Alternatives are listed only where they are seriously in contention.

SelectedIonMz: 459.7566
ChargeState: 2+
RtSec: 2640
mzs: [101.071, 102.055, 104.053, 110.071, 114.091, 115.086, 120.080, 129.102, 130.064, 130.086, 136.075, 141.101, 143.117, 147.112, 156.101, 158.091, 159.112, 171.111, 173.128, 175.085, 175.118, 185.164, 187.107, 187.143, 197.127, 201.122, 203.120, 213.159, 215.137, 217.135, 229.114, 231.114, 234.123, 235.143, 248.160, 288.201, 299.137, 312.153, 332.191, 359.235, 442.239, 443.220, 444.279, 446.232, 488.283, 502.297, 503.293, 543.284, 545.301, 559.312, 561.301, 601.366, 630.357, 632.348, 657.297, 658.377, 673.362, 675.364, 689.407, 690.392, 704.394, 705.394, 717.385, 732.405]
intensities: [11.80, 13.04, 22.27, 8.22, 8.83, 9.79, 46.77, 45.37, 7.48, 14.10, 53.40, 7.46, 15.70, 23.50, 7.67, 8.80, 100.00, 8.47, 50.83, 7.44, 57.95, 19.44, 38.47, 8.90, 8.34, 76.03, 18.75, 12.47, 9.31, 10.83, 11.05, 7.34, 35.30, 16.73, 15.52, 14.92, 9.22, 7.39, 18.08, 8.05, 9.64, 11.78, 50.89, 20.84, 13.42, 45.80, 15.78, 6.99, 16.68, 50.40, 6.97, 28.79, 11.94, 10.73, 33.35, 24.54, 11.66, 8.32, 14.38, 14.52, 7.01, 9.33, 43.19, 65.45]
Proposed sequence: SVMVGLGQK (prob. 99%)
Modifications: none
Molecular formula: C39H71N11O12S
Bond coverage: 5 of 8
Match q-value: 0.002
Source protein: DUF2802 domain-containing protein (VC_2058, Q9KQE2)
Position in protein: 72-80
Species: Vibrio cholerae
What each peak is: 101.071 is imm(Q); 104.053 is imm(M); 129.102 is y1-H2O; 130.086 is y1-NH3; 147.112 is y1; 159.112 is a2; 187.107 is b2; 332.191 is y3; 502.297 is y5; 601.366 is y6; 732.405 is y7

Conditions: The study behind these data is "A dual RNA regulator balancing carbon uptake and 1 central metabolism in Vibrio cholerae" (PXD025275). The sample comes from Vibrio cholerae O1 biovar El Tor str. N16961. Sample details: material: cell lysate immunoprecipitate; genotype: wild type with SPA-tagged vcdP over-expression plasmid; treatment: anti-FLAG pull-down; medium: LB; time: mid-log phase. Proteolysis: trypsin. Note that the data were acquired on Q Exactive Plus with HCD fragmentation.